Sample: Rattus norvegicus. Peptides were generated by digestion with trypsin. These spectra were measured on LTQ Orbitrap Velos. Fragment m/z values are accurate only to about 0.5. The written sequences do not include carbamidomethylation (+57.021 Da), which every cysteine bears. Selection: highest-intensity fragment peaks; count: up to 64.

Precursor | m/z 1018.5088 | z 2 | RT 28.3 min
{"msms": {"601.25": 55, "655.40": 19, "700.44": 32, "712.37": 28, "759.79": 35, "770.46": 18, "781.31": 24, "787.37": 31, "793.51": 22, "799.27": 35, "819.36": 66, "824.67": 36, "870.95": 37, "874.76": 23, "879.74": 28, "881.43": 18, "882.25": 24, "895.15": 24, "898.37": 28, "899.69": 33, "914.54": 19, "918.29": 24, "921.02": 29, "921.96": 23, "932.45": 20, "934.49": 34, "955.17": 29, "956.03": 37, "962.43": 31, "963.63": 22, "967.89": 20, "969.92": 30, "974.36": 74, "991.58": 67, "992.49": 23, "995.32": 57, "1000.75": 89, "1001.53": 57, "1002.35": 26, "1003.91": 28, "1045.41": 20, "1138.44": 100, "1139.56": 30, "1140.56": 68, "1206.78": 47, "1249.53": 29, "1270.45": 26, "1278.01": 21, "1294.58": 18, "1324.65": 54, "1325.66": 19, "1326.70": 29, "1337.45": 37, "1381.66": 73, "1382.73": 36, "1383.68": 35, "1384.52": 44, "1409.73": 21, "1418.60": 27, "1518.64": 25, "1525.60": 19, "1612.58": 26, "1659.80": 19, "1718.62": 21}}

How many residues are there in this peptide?
18 residues in total.

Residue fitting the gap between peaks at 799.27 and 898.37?
The step is 99.10; valine (V) has residue mass 99.07 and matches it.

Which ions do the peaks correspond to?
y5	601.25
y6	700.44
y7	787.37
y8	934.49
y9	991.58
y10	1138.44
y12	1324.65
y13	1381.66
y14	1518.64
y14^2+	759.79
y15^2+	824.67
y17^2+	962.43
b5	655.40
b6	712.37
b7	799.27
b8	898.37
b9	1045.41
b11	1249.53
b15	1659.80
y7-NH3	770.46
b7-H2O	781.31
b8-NH3	881.43
b13-NH3	1418.60
y9 iso1	992.49
y10 iso1	1139.56
y12 iso1	1325.66
y13 iso1	1382.73

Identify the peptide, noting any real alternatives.
LFQEHGSVFGFSVSHTTR
P(correct): 99%
Next best: n/a

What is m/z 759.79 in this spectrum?
The ion y14^2+ accounts for m/z 759.79: the last 14 residues (HGSVFGFSVSHTTR), charge 2+.